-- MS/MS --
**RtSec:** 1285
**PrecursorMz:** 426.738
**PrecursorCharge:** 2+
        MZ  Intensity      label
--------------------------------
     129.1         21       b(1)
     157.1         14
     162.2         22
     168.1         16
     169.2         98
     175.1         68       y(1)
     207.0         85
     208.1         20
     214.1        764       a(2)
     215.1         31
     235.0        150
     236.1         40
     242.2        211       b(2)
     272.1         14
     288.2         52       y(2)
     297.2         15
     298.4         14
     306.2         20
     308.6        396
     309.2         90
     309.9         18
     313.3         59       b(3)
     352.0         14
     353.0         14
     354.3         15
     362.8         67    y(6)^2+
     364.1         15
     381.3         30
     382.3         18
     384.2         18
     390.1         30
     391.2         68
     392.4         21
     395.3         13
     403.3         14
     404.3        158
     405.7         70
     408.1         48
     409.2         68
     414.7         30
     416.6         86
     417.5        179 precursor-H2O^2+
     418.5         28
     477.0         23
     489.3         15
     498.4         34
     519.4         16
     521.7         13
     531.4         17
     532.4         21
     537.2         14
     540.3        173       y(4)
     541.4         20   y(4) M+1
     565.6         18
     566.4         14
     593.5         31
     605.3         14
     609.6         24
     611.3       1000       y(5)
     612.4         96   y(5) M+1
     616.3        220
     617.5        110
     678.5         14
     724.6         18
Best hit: (+57.02)-AIADHIR
Assignment confidence: moderate, 80%
Could also be: other (very weak, 20%)

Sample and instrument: The sample was obtained from Mus musculus. The sample: strain: C57BL/6J; material: soleus muscle; treatment: spaceflight. The proteins were cleaved with trypsin. The data come from LTQ Orbitrap Elite. Expect fragment mass errors of up to 0.5 m/z.